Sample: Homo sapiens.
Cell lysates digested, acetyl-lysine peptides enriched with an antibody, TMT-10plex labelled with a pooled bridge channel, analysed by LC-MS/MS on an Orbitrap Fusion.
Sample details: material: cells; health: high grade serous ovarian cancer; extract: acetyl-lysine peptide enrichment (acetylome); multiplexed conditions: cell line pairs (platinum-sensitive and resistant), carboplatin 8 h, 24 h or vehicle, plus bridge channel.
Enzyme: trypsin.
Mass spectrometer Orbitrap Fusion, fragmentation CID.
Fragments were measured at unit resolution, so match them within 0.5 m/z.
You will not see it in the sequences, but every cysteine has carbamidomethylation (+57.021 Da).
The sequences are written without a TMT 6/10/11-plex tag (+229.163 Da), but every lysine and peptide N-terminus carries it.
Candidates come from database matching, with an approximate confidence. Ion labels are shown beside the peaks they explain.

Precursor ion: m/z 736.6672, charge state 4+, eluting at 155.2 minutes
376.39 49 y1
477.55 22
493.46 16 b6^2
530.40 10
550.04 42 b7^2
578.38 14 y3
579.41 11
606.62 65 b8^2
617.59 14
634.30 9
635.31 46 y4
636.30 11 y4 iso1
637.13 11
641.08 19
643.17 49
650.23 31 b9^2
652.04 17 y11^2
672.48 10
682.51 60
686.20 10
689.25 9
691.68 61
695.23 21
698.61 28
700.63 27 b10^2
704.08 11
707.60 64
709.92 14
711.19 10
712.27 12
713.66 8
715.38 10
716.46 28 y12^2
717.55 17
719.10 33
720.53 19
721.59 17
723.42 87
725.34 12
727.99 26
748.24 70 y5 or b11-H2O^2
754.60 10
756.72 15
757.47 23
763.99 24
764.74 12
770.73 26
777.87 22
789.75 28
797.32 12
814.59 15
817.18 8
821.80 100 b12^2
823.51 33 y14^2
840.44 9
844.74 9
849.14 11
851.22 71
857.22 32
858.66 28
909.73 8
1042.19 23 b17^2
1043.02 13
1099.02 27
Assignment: NDHLYILLSTLEPTDAGILGTTK (firm, 99%)
Elemental formula: C127[13C]8H221N29[15N]2O41 | Theoretical neutral mass: 2942.6370 Da | Matched intensity: 34% | Organism: Homo sapiens | Neutral mass: 2942.640 Da | Order not fixed by the main ion series: N1-I6, P13-G17